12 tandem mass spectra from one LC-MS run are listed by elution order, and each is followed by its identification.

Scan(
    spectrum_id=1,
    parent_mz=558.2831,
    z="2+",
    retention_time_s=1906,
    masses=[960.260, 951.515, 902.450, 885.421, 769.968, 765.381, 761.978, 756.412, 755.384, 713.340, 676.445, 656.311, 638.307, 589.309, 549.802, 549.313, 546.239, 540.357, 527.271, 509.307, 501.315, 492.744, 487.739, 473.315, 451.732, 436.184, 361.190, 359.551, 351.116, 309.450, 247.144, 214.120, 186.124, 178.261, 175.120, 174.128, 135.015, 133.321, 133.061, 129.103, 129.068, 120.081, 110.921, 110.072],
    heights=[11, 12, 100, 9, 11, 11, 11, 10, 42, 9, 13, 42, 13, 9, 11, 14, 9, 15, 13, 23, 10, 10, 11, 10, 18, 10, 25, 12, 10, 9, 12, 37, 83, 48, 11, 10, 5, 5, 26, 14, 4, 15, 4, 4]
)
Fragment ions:
| m/z | ion |
|---|---|
| 110.072 | imm. H |
| 120.081 | imm. F |
| 175.120 | y1 |
| 186.124 | a2 |
| 214.120 | b2 |
| 247.144 | int. VF |
| 361.190 | b3 |
| 451.732 | y7(2+) |
| 492.744 | y8-NH3(2+) |
| 527.271 | y4 |
| 589.309 | b5 |
| 638.307 | y5-H2O |
| 656.311 | y5 |
| 755.384 | y6 |
| 885.421 | y7-NH3 |
| 902.450 | y7 |
Sequence: NVFVETHNR (99%)
Calculated monoisotopic mass: 1114.5520 Da | Precursor error: -0.3 ppm | Neutral mass: 1114.552 Da

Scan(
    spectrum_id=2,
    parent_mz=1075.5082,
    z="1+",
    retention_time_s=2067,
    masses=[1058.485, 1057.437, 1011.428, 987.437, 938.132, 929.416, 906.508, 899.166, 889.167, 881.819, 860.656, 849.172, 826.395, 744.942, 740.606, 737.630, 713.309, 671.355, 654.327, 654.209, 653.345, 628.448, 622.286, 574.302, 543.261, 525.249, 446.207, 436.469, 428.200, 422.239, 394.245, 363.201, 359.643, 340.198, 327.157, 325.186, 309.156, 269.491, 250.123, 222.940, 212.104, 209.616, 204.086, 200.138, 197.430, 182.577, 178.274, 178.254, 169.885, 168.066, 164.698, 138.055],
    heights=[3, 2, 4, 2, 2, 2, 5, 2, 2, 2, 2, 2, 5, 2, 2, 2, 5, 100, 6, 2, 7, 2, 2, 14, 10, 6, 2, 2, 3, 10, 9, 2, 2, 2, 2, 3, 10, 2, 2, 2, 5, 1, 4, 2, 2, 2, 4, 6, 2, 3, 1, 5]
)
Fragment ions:
| m/z | ion |
|---|---|
| 212.104 | int. PN |
| 250.123 | y2 |
| 309.156 | int. PPN |
| 325.186 | int. PNI |
| 422.239 | int. PPNI |
| 428.200 | int. PNIC |
| 525.249 | int. PPNIC |
| 574.302 | y5 |
| 654.327 | y6-NH3 |
| 671.355 | y6 |
| 713.309 | b7 |
| 826.395 | b8 |
| 1058.485 | prec-NH3 |
Sequence: TTSDPPNICK (99%)
Calculated monoisotopic mass: 1074.5016 Da | Precursor error: -0.6 ppm | Neutral mass: 1074.501 Da

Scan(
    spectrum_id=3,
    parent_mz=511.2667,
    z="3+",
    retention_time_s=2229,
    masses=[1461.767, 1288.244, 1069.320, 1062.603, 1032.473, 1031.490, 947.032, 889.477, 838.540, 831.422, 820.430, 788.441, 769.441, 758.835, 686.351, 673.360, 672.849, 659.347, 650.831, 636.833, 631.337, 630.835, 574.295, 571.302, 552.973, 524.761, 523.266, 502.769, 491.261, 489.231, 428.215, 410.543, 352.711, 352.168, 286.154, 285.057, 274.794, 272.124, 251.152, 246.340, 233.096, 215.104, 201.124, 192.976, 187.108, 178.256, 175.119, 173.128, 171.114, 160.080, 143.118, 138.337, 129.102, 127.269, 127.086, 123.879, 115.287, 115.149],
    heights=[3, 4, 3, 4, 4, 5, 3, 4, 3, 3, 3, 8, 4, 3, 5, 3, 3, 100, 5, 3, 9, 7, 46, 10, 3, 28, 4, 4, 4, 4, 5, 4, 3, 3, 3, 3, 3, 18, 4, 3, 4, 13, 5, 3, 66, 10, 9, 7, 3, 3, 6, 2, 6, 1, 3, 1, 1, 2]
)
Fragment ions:
| m/z | ion |
|---|---|
| 143.118 | int. GL-CO |
| 171.114 | int. GL |
| 175.119 | y1 |
| 187.108 | a2 |
| 215.104 | b2 |
| 272.124 | b3 |
| 286.154 | y2-NH3 |
| 491.261 | y4 |
| 524.761 | y9(2+) |
| 574.295 | y10(2+) |
| 630.835 | y11(2+) |
| 631.337 | y11(2+)+i |
| 650.831 | y12-NH3(2+) |
| 659.347 | y12(2+) |
| 1031.490 | y9-NH3 |
Sequence: DVGLVAENSRSTQR (90%)
Calculated monoisotopic mass: 1530.7750 Da | Precursor error: +2.1 ppm | Neutral mass: 1530.778 Da

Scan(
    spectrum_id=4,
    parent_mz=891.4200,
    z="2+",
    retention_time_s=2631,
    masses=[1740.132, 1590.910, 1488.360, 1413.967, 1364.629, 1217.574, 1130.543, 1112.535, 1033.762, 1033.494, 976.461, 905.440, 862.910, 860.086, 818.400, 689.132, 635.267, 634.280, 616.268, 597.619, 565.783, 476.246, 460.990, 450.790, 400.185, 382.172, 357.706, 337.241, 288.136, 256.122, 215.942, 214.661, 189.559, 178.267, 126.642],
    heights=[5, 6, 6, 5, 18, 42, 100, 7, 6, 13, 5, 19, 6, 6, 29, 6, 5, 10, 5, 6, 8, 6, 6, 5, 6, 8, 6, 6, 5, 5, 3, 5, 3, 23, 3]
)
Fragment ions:
| m/z | ion |
|---|---|
| 400.185 | b5-H2O |
| 565.783 | y12(2+) |
| 634.280 | b7-H2O |
| 818.400 | y8 |
| 905.440 | y9 |
| 976.461 | y10 |
| 1033.494 | y11 |
| 1112.535 | y12-H2O |
| 1130.543 | y12 |
| 1217.574 | y13 |
| 1364.629 | y14 |
Sequence: TGTGTFSPGASPGSEARTT (90%)
Calculated monoisotopic mass: 1780.8228 Da | Precursor error: +1.5 ppm | Neutral mass: 1780.825 Da

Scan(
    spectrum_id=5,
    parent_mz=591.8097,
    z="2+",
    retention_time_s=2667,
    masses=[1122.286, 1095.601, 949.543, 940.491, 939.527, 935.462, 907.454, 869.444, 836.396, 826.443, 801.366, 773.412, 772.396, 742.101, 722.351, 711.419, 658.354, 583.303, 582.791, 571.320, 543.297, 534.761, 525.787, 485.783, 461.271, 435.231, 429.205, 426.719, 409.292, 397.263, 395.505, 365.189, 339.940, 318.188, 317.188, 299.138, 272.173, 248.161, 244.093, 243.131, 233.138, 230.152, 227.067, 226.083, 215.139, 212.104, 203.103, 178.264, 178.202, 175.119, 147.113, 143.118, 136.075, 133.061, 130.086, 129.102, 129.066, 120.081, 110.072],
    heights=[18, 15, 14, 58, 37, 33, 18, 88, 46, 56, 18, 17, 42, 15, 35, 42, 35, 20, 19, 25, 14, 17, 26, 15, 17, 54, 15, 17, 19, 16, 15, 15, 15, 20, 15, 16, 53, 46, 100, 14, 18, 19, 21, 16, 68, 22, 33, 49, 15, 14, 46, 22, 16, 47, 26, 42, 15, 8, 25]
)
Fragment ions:
| m/z | ion |
|---|---|
| 110.072 | imm. H |
| 129.102 | y1-H2O |
| 130.086 | y1-NH3 |
| 147.113 | y1 |
| 226.083 | b2-H2O |
| 227.067 | b2-NH3 |
| 230.152 | y2-H2O |
| 244.093 | b2 |
| 248.161 | y2 |
| 461.271 | y4 |
| 525.787 | y9-NH3(2+) |
| 583.303 | prec-NH3(2+) |
| 711.419 | y6 |
| 722.351 | b6 |
| 826.443 | y7 |
| 836.396 | b7 |
| 935.462 | b8 |
| 939.527 | y8 |
Sequence: DQLDHLNVTK (99%)
Calculated monoisotopic mass: 1181.6041 Da | Precursor error: +0.7 ppm | Neutral mass: 1181.605 Da

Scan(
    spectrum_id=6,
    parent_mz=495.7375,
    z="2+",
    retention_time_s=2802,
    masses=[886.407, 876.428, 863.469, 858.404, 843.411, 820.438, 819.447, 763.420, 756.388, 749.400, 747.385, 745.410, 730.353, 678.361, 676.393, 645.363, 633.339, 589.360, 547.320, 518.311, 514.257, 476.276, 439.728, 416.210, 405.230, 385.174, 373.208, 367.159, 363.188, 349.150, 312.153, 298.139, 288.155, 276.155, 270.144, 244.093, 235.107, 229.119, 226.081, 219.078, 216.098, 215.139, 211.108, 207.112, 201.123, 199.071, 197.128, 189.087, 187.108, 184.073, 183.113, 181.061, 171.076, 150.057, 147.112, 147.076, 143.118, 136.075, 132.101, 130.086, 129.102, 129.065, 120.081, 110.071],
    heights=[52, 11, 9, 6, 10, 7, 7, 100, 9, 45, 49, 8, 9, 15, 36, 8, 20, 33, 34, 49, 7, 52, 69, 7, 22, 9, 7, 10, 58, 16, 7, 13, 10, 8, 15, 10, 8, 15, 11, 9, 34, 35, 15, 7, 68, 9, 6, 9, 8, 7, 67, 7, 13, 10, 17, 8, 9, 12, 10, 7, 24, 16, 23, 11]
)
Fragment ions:
| m/z | ion |
|---|---|
| 150.057 | y1 |
| 216.098 | a2 |
| 226.081 | b2-H2O |
| 244.093 | b2 |
| 405.230 | y3 |
| 518.311 | y4 |
| 633.339 | y5 |
| 730.353 | y6-NH3 |
| 747.385 | y6 |
| 858.404 | y7-H2O |
| 876.428 | y7 |
Sequence: NENDIRVM (99%)
Calculated monoisotopic mass: 989.4600 Da | Precursor error: +0.4 ppm | Neutral mass: 989.460 Da

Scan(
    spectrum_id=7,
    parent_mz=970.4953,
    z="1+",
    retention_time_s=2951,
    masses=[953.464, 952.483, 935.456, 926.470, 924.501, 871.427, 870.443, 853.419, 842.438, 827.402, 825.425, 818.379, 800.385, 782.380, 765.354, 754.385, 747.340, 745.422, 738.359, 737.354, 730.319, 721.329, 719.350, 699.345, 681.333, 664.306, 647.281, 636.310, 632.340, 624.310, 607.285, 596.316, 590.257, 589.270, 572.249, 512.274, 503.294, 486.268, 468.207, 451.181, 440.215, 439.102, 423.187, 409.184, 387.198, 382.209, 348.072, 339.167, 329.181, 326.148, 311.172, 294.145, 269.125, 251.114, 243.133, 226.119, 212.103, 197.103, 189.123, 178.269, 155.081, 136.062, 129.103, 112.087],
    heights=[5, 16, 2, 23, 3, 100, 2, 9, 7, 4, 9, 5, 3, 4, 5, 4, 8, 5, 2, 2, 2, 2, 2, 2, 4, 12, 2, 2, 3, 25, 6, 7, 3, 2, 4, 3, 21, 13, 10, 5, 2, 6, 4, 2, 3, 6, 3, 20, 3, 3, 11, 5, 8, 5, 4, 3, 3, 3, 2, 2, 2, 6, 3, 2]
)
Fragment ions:
| m/z | ion |
|---|---|
| 112.087 | imm. R-NH3 |
| 189.123 | y2 |
| 243.133 | int. LE |
| 311.172 | a3 |
| 329.181 | y4-H2O |
| 339.167 | b3 |
| 440.215 | a4 |
| 451.181 | b4-NH3 |
| 468.207 | b4 |
| 486.268 | y5-NH3 |
| 503.294 | y5 |
| 596.316 | a5 |
| 607.285 | b5-NH3 |
| 624.310 | b5 |
| 632.340 | y6 |
| 664.306 | b6-NH3 |
| 681.333 | b6 |
| 745.422 | y7 |
| 754.385 | a7 |
| 765.354 | b7-NH3 |
| 782.380 | b7 |
| 825.425 | a8 |
| 842.438 | y8-NH3 |
| 853.419 | b8 |
| 952.483 | prec-H2O |
| 953.464 | prec-NH3 |
Sequence: [Gln->pyro-Glu]-QNLERGTAV (99%)
Calculated monoisotopic mass: 969.4880 Da | Precursor error: +0.1 ppm | Neutral mass: 969.488 Da

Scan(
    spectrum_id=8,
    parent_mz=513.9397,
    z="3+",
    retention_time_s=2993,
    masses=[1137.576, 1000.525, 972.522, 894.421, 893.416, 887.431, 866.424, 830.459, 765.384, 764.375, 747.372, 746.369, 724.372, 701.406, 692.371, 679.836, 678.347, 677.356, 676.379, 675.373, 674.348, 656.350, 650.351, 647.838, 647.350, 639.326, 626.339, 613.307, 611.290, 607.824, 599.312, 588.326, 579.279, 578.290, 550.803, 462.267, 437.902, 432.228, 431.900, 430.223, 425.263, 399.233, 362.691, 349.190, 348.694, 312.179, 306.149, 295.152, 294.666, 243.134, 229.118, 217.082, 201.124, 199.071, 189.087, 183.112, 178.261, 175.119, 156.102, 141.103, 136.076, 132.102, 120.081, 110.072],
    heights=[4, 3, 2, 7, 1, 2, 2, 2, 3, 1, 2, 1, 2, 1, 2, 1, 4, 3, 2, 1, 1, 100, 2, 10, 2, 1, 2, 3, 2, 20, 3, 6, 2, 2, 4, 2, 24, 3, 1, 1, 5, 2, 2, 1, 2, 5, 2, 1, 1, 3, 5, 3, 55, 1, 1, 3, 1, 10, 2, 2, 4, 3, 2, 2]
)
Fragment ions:
| m/z | ion |
|---|---|
| 110.072 | imm. H |
| 136.076 | imm. Y |
| 175.119 | y1 |
| 201.124 | a2 |
| 229.118 | b2 |
| 243.134 | int. EL |
| 294.666 | y4(2+) |
| 295.152 | y2-NH3 |
| 312.179 | y2 |
| 399.233 | int. REL |
| 425.263 | y3 |
| 437.902 | y10(3+) |
| 550.803 | y8(2+) |
| 588.326 | y4 |
| 599.312 | y9-NH3(2+) |
| 607.824 | y9(2+) |
| 611.290 | int. PNNRE |
| 647.350 | y10-H2O(2+) |
| 647.838 | y10-NH3(2+) |
| 656.350 | y10(2+) |
| 674.348 | b11-H2O(2+) |
| 701.406 | y5 |
| 724.372 | int. PNNREL |
| 830.459 | y6 |
Sequence: DLPNNRELYIHR (99%)
Calculated monoisotopic mass: 1538.7954 Da | Precursor error: +1.2 ppm | Neutral mass: 1538.797 Da

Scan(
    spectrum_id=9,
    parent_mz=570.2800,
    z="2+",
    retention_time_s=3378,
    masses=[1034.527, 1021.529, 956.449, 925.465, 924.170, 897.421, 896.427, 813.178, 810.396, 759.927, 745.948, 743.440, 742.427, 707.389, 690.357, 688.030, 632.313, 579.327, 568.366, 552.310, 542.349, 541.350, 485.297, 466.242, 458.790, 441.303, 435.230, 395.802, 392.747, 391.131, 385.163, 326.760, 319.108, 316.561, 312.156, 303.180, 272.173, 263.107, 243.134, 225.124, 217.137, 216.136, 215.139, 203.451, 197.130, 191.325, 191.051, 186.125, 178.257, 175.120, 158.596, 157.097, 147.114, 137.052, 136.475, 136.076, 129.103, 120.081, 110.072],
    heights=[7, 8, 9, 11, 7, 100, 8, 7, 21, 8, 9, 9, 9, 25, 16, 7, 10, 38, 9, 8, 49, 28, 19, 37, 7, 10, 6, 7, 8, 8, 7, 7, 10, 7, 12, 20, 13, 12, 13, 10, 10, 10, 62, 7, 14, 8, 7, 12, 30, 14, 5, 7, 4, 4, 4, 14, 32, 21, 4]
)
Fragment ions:
| m/z | ion |
|---|---|
| 136.076 | imm. Y |
| 175.120 | y1 |
| 191.051 | int. SC |
| 215.139 | a2 |
| 225.124 | b2-H2O |
| 243.134 | b2 |
| 303.180 | y2 |
| 312.156 | b3-H2O |
| 319.108 | int. SCQ |
| 466.242 | y3 |
| 579.327 | y4 |
| 690.357 | y5-NH3 |
| 707.389 | y5 |
| 810.396 | y6 |
| 897.421 | y7 |
Sequence: ELSCQLYQR (99%)
Calculated monoisotopic mass: 1138.5441 Da | Precursor error: +1.2 ppm | Neutral mass: 1138.545 Da

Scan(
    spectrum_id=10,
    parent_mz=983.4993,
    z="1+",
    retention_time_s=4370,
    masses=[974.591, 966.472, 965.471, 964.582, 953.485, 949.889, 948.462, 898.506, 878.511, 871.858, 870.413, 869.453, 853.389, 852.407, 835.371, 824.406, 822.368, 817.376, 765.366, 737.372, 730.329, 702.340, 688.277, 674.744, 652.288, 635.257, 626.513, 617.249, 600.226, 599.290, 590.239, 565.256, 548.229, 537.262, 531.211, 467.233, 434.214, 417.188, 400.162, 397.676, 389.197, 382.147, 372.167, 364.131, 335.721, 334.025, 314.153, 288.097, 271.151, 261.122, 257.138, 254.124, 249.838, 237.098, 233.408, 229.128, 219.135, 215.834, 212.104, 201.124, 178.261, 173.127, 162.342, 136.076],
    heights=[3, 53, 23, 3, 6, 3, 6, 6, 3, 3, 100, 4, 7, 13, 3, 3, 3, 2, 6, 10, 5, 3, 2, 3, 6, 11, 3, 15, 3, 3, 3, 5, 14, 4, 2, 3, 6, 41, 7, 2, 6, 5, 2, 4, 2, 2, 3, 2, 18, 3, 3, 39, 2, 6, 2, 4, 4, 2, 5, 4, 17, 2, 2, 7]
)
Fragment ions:
| m/z | ion |
|---|---|
| 136.076 | imm. Y |
| 201.124 | y2-H2O |
| 219.135 | y2 |
| 271.151 | b2 |
| 434.214 | b3 |
| 537.262 | a4 |
| 548.229 | b4-NH3 |
| 565.256 | b4 |
| 635.257 | b5-NH3 |
| 652.288 | b5 |
| 737.372 | a6 |
| 765.366 | b6 |
| 824.406 | a7 |
| 835.371 | b7-NH3 |
| 852.407 | b7 |
| 869.453 | y7 |
| 965.471 | prec-H2O |
| 966.472 | prec-NH3 |
Sequence: NRYMSISL (99%)
Calculated monoisotopic mass: 982.4906 Da | Precursor error: +1.4 ppm | Neutral mass: 982.492 Da

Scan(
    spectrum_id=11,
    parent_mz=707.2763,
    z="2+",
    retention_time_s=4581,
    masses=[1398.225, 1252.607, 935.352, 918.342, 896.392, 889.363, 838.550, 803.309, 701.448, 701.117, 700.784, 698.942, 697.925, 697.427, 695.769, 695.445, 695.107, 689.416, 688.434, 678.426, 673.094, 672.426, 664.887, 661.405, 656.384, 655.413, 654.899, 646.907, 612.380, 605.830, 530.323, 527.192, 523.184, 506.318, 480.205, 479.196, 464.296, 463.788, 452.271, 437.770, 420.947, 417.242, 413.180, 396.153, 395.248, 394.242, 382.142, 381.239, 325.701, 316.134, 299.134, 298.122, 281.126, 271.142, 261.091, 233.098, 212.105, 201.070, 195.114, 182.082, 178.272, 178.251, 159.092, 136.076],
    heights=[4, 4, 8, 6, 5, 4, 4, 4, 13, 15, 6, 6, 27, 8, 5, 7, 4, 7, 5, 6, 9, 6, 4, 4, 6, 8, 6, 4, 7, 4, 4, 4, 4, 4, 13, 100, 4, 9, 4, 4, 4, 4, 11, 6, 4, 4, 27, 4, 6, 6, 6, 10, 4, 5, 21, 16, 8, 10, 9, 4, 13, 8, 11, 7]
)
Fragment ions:
| m/z | ion |
|---|---|
| 136.076 | imm. Y |
| 182.082 | y1 |
| 233.098 | a2 |
| 261.091 | b2 |
| 281.126 | int. PNS-H2O |
| 298.122 | int. PPC |
| 299.134 | int. PNS |
| 382.142 | y3 |
| 413.180 | int. PNSN |
| 479.196 | y4 |
| 523.184 | b4 |
| 803.309 | b7-H2O |
| 918.342 | b8-NH3 |
| 935.352 | b8 |
Sequence: MEFDPNSNPPCY (90%)
Calculated monoisotopic mass: 1412.5377 Da | Precursor error: +0.3 ppm | Neutral mass: 1412.538 Da

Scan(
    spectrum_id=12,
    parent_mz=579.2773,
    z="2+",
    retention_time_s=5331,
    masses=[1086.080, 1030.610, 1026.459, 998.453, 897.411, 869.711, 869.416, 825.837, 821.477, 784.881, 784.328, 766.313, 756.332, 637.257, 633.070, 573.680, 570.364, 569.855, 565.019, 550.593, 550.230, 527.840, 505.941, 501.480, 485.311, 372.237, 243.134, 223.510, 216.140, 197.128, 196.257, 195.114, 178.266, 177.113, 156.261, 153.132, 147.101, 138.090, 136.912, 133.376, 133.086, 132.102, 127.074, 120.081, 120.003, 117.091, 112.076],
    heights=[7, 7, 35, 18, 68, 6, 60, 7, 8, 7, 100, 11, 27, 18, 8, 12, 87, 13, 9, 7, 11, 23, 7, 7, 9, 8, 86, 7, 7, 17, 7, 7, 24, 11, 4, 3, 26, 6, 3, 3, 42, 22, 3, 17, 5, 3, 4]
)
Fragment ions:
| m/z | ion |
|---|---|
| 120.081 | imm. F |
| 132.102 | y1 |
| 243.134 | y2-H2O |
| 550.230 | b4 |
| 637.257 | b5 |
| 756.332 | a6 |
| 766.313 | b6-H2O |
| 784.328 | b6 |
| 869.416 | a7 |
| 897.411 | b7 |
| 998.453 | a8 |
| 1026.459 | b8 |
Sequence: DRYDSFIEL (99%)
Calculated monoisotopic mass: 1156.5401 Da | Precursor error: -0.0 ppm | Neutral mass: 1156.540 Da

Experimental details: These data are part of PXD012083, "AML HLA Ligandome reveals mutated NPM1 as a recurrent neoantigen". Species sampled: Homo sapiens. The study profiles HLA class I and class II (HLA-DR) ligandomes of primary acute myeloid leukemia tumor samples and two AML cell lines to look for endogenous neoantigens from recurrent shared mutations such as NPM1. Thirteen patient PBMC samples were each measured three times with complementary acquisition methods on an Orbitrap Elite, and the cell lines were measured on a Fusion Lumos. Experimental condition: clinical group: acute myeloid leukemia; extract: HLA-bound peptides (immunoprecipitation). The peptides were analyzed without enzymatic digestion. The method of fragmentation was HCD.